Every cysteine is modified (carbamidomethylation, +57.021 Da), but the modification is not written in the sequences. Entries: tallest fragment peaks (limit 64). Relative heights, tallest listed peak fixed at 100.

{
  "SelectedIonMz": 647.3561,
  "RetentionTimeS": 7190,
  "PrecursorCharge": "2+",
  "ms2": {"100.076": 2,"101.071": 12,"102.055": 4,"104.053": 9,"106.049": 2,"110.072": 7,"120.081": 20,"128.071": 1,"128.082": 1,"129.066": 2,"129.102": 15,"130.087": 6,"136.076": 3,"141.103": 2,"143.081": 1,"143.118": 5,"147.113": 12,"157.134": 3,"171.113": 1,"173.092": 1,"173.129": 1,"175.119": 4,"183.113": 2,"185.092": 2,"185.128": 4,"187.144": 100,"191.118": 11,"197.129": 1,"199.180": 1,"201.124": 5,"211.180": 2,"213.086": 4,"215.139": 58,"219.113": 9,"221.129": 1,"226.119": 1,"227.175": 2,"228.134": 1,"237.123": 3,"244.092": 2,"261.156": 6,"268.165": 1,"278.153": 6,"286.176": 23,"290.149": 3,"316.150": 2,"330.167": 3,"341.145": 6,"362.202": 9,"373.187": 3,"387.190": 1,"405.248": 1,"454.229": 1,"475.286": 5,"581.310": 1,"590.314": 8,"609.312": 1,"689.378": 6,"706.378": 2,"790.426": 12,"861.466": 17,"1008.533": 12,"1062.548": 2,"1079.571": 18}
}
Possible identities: {"TLAFATVDLTNK": "99%"}
Elemental formula: C58H96N14O19 | Calculated monoisotopic mass: 1292.6976 Da | Error: +0.0 ppm | Bonds covered: 10 of 11 | Neutral mass: 1292.698 Da | Residues whose order the peaks leave open: T1-L2
Peak identities: {"147.11": "y1", "261.16": "y2", "362.20": "y3", "475.29": "y4", "590.31": "y5", "689.38": "y6", "790.43": "y7", "861.47": "y8", "1008.53": "y9", "1079.57": "y10", "215.14": "b2", "286.18": "b3", "129.10": "y1-H2O", "130.09": "y1-NH3", "1062.55": "y10-NH3", "197.13": "b2-H2O", "268.17": "b3-H2O", "187.14": "a2", "157.13": "int(LA-CO)", "173.09": "int(AT)", "173.13": "int(TV-CO)", "183.11": "int(TV-H2O)", "185.13": "int(LA)", "191.12": "int(AF-CO)", "201.12": "int(TV)", "219.11": "int(AF)", "290.15": "int(AFA)", "316.15": "int(TVD)", "330.17": "int(DLT)", "387.19": "int(ATVD)", "120.08": "immonium F"}

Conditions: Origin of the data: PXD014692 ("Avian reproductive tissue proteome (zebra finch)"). The sample derives from Taeniopygia guttata. The sample: run type: fraction series; extract: RIPA buffer protein extract, SDS-PAGE in-gel tryptic digest. The sample was digested using trypsin. Fragment spectra were generated by HCD and measured on Q Exactive.